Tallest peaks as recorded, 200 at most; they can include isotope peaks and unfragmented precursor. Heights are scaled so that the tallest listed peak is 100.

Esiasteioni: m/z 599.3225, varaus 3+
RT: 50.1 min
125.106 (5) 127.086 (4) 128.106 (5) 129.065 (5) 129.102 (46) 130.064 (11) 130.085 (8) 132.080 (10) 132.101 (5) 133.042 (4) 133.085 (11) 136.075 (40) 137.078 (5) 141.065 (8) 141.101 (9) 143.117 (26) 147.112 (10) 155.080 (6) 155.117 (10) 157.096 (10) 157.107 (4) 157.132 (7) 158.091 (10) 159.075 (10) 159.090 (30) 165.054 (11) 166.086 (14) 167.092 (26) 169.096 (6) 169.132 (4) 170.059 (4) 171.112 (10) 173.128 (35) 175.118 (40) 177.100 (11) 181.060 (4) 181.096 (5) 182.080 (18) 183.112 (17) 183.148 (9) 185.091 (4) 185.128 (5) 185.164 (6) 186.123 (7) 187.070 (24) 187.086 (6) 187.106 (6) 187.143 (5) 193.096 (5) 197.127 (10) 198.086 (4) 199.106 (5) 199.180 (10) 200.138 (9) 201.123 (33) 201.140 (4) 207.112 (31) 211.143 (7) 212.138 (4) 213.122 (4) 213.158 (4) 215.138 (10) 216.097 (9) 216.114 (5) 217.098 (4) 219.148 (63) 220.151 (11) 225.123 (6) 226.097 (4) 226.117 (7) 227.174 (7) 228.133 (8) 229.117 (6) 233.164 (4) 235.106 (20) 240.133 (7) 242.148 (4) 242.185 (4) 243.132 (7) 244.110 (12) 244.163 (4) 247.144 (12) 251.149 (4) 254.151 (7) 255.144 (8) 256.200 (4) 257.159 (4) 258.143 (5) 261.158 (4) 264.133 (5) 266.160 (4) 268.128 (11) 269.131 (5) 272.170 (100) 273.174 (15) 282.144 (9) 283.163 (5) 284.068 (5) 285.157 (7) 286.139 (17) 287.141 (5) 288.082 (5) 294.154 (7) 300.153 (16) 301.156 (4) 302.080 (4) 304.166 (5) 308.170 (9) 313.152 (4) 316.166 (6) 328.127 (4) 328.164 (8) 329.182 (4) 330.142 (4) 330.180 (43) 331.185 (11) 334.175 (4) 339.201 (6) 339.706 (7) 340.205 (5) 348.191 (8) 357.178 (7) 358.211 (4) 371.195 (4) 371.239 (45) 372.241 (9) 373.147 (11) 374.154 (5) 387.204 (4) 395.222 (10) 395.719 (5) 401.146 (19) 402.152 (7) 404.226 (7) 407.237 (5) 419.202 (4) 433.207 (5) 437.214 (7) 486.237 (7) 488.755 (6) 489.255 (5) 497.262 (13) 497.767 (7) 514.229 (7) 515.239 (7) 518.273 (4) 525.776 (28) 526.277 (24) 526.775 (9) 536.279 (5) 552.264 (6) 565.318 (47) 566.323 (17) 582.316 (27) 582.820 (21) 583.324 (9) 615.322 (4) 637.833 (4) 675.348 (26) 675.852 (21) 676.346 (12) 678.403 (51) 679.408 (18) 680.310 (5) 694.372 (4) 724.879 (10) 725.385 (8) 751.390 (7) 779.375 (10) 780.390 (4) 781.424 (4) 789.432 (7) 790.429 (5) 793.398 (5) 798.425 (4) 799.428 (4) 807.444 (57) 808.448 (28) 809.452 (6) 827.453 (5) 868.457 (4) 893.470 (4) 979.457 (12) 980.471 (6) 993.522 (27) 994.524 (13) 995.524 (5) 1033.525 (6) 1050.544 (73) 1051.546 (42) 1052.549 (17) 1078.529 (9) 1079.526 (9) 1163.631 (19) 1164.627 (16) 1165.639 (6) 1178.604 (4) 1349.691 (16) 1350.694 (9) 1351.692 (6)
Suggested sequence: LSFVGELGWELH(+57.02)VPR [strong]
Molecular formula: C84H126N22O22; Monoisotopic mass: 1794.9417 Da; Mass error: +2.2 ppm; Intensity explained: 69%; Backbone bonds with an ion: 12 of 14; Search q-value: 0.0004; Measured neutral mass: 1794.946 Da
Identified fragments: 129.102 -> int(VG-CO); 143.117 -> int(LG-CO); 157.096 -> int(VG); 157.107 -> y1-H2O; 158.091 -> y1-NH3; 159.075 -> int(GE-CO); 159.090 -> imm(W); 169.132 -> int(VP-CO); 171.112 -> int(LG); 173.128 -> a2; 175.118 -> y1; 183.112 -> b2-H2O; 186.123 -> y3++; 187.070 -> int(GE); 197.127 -> int(VP); 201.123 -> b2; 207.112 -> int(SF-CO); 215.138 -> int(EL-CO); 217.098 -> int(SF-H2O); 219.148 -> int(FV-CO); 220.151 -> int(FV-CO) 13C; 225.123 -> int(EL-H2O); 235.106 -> int(SF); 243.132 -> int(EL); 247.144 -> int(FV); 255.144 -> y2-NH3; 266.160 -> int(H(+57.02)V-CO); 268.128 -> int(VGE-H2O); 269.131 -> int(VGE-H2O) 13C; 272.170 -> y2; 273.174 -> y2 13C; 282.144 -> int(GEL-H2O); 283.163 -> y4++; 286.139 -> int(VGE); 287.141 -> int(VGE) 13C; 294.154 -> int(H(+57.02)V); 300.153 -> int(GEL); 301.156 -> int(GEL) 13C; 304.166 -> int(FVG); 308.170 -> int(LH(+57.02)); 316.166 -> int(SFV-H2O); 330.180 -> b3-H2O; 331.185 -> b3-H2O 13C; 334.175 -> int(SFV); 339.706 -> y5++; 340.205 -> y5++ 13C; 348.191 -> b3; 357.178 -> int(GELG); 371.239 -> y3; 372.241 -> y3 13C; 373.147 -> int(GWE); 374.154 -> int(GWE) 13C; 395.222 -> y6-H2O++; 404.226 -> y6++; 407.237 -> int(LH(+57.02)V); 419.202 -> int(ELH(+57.02)-H2O); 433.207 -> int(FVGE); 437.214 -> int(ELH(+57.02)); 488.755 -> y7-NH3++; 489.255 -> y7-NH3++ 13C; 497.262 -> y7++; 497.767 -> y7++ 13C; 525.776 -> y8++; 526.277 -> y8++ 13C; 526.775 -> y8++ 13C2; 536.279 -> int(ELH(+57.02)V); 565.318 -> y4; 566.323 -> y4 13C; 582.316 -> y9++; 582.820 -> y9++ 13C; 583.324 -> y9++ 13C2; 637.833 -> y10-H2O++; 675.348 -> y11++; 675.852 -> y11++ 13C; 678.403 -> y5; 679.408 -> y5 13C; 724.879 -> y12++; 725.385 -> y12++ 13C; 789.432 -> y6-H2O; 790.429 -> y6-H2O 13C; 807.444 -> y6; 808.448 -> y6 13C; 809.452 -> y6 13C2; 993.522 -> y7; 994.524 -> y7 13C; 995.524 -> y7 13C2; 1033.525 -> y8-NH3; 1050.544 -> y8; 1051.546 -> y8 13C; 1052.549 -> y8 13C2; 1163.631 -> y9; 1164.627 -> y9 13C; 1165.639 -> y9 13C2; 1349.691 -> y11; 1350.694 -> y11 13C; 1351.692 -> y11 13C2

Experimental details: Conditions of this sample: genotype: wild type. Digestion was done with trypsin. Fragmented using HCD.